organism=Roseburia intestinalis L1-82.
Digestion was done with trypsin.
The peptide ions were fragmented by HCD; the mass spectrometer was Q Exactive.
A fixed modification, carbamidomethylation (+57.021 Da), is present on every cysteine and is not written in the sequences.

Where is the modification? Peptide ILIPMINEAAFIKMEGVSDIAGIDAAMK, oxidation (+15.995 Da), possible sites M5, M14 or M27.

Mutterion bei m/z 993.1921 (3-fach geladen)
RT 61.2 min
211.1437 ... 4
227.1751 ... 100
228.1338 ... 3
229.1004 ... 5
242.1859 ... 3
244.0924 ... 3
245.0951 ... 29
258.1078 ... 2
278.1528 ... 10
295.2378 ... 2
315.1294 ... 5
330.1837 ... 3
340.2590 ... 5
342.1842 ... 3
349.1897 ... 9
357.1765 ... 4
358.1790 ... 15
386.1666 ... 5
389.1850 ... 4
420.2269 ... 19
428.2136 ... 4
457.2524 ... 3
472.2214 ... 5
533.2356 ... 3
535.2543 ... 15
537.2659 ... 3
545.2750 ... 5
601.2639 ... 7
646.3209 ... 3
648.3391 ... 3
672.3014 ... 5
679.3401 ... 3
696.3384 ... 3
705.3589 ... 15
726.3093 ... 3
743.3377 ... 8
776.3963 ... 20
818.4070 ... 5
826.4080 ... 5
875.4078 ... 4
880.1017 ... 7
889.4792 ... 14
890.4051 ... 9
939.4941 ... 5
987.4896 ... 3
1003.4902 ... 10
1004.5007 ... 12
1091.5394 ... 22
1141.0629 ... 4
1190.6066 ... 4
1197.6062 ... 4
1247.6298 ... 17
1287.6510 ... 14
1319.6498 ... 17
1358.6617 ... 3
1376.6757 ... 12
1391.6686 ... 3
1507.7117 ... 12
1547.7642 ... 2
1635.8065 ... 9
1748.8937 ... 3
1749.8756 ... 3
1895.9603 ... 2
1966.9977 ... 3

Site: M5. Peptide: ILIPM[Oxidation]INEAAFIKMEGVSDIAGIDAAMK. What is seen for y_16^2 at 818.4070, y_15 at 1507.7117 and y_16 at 1635.8065 fits M5 and does not fit M14. M5, not M27, is consistent with y_4 at 420.2269, y_8 at 776.3963 and y_11 at 1091.5394.

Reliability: firm, 99%
Fragment matches: 227.1751 is b_2, 245.0951 is int(PM[Oxidation]), 1091.5394 is y_11, 776.3963 is y_8, 420.2269 is y_4, 1319.6498 is y_25^2, 1247.6298 is y_13, 705.3589 is y_7, 535.2543 is y_5, 358.1790 is int(IPM[Oxidation]), 1287.6510 is y_25-CH4SO^2, 889.4792 is y_9, 1507.7117 is y_15, 1004.5007 is y_10, 1376.6757 is y_14, 278.1528 is y_2, 1635.8065 is y_16, 349.1897 is y_3, 880.1017 is y_25^3, 601.2639 is int(PM[Oxidation]INE), 672.3014 is int(PM[Oxidation]INEA), 472.2214 is int(PM[Oxidation]IN), 315.1294 is int(NEA), 818.4070 is y_16^2, 340.2590 is b_3, 386.1666 is int(NEAA), 211.1437 is int(IP), 1197.6062 is y_23^2, 357.1765 is int(INE), 1190.6066 is y_12, 428.2136 is int(INEA), 1141.0629 is y_22^2, 389.1850 is int(KME), 244.0924 is int(NE), 648.3391 is y_6, 1748.8937 is y_17, 537.2659 is y_11-H2O^2, 1358.6617 is y_14-H2O, 228.1338 is int(IN), 242.1859 is int(IK), 1966.9977 is y_19, 987.4896 is y_10-NH3, 1895.9603 is y_18, 258.1078 is int(DAA)